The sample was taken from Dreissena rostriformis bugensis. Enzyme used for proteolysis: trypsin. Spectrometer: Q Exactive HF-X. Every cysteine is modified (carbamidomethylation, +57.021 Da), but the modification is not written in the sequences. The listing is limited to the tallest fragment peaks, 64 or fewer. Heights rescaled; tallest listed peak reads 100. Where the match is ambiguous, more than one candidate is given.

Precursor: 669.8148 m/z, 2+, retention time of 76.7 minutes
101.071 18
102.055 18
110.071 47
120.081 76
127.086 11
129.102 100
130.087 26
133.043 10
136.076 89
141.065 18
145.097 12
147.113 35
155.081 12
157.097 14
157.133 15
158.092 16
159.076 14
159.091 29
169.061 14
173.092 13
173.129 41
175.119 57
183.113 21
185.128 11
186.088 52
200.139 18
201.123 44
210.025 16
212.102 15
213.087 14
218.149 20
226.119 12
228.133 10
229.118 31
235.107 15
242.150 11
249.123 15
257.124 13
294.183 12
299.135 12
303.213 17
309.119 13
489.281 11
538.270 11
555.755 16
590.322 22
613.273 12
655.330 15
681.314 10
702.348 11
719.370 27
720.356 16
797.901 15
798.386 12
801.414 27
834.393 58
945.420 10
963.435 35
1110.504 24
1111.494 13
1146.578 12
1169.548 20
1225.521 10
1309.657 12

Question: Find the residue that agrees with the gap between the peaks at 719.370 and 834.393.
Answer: The difference is 115.023, which corresponds to aspartate (D), residue mass 115.027.

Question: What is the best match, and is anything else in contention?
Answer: LDFEDETGEKR (99%)

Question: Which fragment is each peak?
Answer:
  102.06 immonium E
  120.08 immonium F
  158.09 y1-NH3
  175.12 y1
  201.12 a2
  229.12 b2
  303.21 y2
  489.28 y4
  555.76 y9²⁺
  590.32 y5
  613.27 y10²⁺
  702.35 y6-NH3
  719.37 y6
  834.39 y7
  945.42 y8-H2O
  963.44 y8
  1110.50 y9
  1225.52 y10

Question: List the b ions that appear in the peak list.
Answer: b2.

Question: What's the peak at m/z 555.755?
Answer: m/z 555.755 is due to y9²⁺, that is, the last 9 residues (FEDETGEKR), charge 2+.